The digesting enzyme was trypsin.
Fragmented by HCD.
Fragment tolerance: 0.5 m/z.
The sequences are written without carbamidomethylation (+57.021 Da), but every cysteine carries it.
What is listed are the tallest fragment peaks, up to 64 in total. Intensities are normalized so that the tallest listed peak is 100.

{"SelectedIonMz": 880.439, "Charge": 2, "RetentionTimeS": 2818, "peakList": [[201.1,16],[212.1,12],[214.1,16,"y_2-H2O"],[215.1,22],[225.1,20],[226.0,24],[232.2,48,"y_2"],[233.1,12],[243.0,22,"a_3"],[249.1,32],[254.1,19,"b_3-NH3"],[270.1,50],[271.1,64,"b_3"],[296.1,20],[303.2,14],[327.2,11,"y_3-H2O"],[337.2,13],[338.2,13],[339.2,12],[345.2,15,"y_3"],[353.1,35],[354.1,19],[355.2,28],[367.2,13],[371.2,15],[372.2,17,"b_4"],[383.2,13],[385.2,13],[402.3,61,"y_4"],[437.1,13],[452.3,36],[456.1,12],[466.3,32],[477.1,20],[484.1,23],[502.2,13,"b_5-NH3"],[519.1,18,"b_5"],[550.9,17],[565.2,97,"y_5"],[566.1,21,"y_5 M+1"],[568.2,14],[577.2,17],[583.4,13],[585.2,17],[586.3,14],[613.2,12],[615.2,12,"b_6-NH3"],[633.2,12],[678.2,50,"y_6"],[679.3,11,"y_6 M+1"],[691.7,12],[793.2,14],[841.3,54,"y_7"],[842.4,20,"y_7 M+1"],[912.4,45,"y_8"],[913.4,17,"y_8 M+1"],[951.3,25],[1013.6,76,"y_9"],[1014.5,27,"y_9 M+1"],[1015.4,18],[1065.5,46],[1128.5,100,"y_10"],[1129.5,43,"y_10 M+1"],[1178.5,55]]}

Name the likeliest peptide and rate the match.
NGVTM[Oxidation]LDTAYIYGIGR
Confidence: secure

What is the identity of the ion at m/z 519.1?
At m/z 519.1: b_5, corresponding to the first 5 residues (NGVTM), charge 1+.

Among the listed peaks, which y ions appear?
y2, y3, y4, y5, y6, y7, y8, y9 and y10.